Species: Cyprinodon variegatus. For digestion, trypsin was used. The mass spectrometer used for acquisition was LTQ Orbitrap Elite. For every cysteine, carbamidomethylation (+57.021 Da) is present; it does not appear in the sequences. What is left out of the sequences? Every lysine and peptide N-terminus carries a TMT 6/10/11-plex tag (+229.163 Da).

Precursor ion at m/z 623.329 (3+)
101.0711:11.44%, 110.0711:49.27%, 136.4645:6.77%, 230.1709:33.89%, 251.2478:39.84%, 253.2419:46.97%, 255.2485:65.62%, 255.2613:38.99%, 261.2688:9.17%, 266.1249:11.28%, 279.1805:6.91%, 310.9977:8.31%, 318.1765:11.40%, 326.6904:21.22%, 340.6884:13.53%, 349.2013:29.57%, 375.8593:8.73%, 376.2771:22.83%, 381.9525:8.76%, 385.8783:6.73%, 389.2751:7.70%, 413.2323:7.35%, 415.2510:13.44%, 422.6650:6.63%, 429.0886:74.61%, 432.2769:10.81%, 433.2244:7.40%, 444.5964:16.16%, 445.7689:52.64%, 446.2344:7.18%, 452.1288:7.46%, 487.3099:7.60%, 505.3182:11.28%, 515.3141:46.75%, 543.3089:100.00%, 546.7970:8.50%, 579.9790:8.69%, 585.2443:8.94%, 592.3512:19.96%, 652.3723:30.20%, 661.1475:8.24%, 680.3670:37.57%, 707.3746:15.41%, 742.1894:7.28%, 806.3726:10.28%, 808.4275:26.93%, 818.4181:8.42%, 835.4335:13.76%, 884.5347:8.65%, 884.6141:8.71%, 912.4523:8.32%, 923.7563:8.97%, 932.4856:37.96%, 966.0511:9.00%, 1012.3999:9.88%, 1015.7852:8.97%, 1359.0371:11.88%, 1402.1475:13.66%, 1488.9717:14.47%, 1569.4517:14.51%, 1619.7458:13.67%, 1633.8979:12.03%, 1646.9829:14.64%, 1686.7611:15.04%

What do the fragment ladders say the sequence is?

Precursor (3+) at m/z 623.329: neutral mass 1866.965 Da.

The y series goes from the C-terminus, and its starting value is water plus a proton (19.018):
y1 376.2771: +357.2593 = K(+229.16)
y2 505.3182: +129.0411 = E
y3 592.3512: +87.0330 = S
y4 707.3746: +115.0234 = D
y5 835.4335: +128.0589 = Q
y6 932.4856: +97.0521 = P
From the end of the y ladder to the whole peptide (MH+): 935.49 = an unread stretch

b ions read from the N-terminal end; the starting point is a proton (1.007):
b 415.2510: +414.2437 = a gap, perhaps A + N, or G + Q, after taking off the terminal +229.16
b 543.3089: +128.0579 = Q
b 680.3670: +137.0581 = H
b 808.4275: +128.0605 = Q

Between the cleavages of b 808.4275 and y 932.4856, by the precursor mass: 128.07 = Q

Combined: [414.2437]QHQQPQDSEK. These steps give only the mass of each gap.

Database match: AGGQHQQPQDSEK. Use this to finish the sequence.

414.2437 = [TMT6plex]-AGG (calculated 414.243)
The whole peptide comes to 1866.959 Da, against 1866.965 measured.

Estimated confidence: 99%
Fragment assignments: 101.0711 imm Q, 110.0711 imm H, 230.1709 whole tag, 340.6884 b5(2+), 376.2771 y1, 415.2510 b3, 487.3099 y2-H2O, 505.3182 y2, 515.3141 a4, 543.3089 b4, 592.3512 y3, 652.3723 a5, 680.3670 b5, 707.3746 y4, 808.4275 b6, 818.4181 y5-NH3, 835.4335 y5, 932.4856 y6